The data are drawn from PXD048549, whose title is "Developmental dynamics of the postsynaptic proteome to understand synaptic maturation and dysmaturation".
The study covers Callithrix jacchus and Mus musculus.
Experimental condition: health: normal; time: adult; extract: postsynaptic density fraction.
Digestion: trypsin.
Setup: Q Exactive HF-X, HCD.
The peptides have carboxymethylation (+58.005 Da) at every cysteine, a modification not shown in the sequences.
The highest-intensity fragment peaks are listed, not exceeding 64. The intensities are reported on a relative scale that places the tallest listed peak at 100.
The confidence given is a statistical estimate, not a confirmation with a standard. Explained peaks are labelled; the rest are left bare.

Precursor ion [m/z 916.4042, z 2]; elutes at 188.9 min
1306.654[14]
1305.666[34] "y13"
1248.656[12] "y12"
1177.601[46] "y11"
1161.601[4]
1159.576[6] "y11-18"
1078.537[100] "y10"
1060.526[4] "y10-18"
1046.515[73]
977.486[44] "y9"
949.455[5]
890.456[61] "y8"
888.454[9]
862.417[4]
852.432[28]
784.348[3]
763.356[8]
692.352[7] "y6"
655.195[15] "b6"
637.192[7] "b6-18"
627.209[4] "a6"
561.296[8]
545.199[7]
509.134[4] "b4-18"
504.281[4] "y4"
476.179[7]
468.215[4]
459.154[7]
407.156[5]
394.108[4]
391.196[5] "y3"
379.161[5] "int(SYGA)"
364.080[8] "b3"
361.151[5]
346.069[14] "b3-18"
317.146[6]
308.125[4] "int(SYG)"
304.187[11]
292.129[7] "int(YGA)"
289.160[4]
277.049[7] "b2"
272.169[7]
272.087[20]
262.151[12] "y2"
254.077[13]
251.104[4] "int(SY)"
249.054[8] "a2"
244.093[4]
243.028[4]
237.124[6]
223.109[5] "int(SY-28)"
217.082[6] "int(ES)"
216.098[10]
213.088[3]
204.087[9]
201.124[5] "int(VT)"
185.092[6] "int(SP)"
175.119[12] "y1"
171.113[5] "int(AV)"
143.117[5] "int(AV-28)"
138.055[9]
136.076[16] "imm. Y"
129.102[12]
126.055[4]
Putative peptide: DCSYGAVTSPTSTLESR
Assignment confidence: very strong, 99%
Error: -0.2 ppm; Explained intensity: 60%; Bonds covered: 13 of 16; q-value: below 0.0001; Measured neutral mass: 1830.794 Da; Order not fixed by the main ion series: D1-C2, P10-T11, S12-T13